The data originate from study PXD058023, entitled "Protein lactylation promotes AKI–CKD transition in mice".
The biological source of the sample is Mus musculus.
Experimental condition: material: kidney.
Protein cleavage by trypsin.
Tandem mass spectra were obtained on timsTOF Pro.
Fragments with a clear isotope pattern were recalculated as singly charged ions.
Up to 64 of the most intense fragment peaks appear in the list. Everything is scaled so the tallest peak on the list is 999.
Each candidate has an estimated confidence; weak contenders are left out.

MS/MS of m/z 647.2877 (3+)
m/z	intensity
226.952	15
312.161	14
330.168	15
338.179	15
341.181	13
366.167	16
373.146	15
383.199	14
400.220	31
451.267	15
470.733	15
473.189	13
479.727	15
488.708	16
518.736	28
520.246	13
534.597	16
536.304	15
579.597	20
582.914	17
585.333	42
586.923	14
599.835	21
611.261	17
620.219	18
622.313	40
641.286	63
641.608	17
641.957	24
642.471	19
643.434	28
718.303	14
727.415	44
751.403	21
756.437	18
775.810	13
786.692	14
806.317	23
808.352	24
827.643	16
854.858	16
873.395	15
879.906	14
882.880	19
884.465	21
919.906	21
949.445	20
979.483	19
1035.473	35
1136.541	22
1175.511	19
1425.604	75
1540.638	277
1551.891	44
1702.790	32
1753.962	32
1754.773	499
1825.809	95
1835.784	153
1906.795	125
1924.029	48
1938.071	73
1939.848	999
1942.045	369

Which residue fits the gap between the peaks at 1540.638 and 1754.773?
Taking the difference yields 214.135, in agreement with lysine (K) with hydroxyisobutyrylation, residue mass 214.132.

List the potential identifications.
NAK(+86.04)DC(+57.02)MVSYYHFYR, probability 0.90

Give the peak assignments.
parent at 1939.848, y12 at 1754.773, y11 at 1540.638, y13 at 1825.809, y10 at 1425.604, parent-18^3+ at 641.286, y4 at 622.313, y7 at 1035.473, b3 at 400.220, b6 at 806.317, internal-YYHF at 611.261, parent-17^3+ at 641.608

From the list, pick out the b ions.
b3 and b6.